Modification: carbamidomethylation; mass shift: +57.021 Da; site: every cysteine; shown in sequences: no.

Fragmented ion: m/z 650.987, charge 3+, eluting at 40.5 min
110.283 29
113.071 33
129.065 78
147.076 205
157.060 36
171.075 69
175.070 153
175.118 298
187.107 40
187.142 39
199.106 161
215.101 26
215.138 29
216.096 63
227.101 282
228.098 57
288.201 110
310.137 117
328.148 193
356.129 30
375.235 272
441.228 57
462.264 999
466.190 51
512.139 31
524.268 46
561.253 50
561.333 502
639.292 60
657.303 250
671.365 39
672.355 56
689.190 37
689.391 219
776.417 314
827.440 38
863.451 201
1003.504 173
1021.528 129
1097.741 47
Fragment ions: 175.12 y(1)+ +R; 288.20 y(2)+ +L; 375.24 y(3)+ +S; 462.26 y(4)+ +S; 561.33 y(5)+ +V; 689.39 y(6)+ +Q; 776.42 y(7)+ +S; 863.45 y(8)+ +S; 1021.53 y(10)+ +GT; 175.07 b(2)+ +SS; 1003.50 y(10)-H2O+; 157.06 b(2)-H2O+; 147.08 a(2)+; 187.11 internal VS; 187.14 internal TL-CO; 199.11 internal PE-CO; 215.10 internal DV; 215.14 internal TL; 216.10 internal SQ; 227.10 internal PE; 310.14 internal PET-H2O; 328.15 internal PET; 441.23 internal PETL; 657.30 internal PETLTD
Top candidate: SSPETLTDVGTSSQVSSLR (prob. 0.99)
Modifications: none; Elemental formula: C79H135N23O34; Theoretical neutral mass: 1949.9542 Da; Explained intensity: 87%; Backbone bonds with an ion: 10 of 18; Species: Homo sapiens

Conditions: The sample was sourced from Homo sapiens. Fragmentation technique: HCD.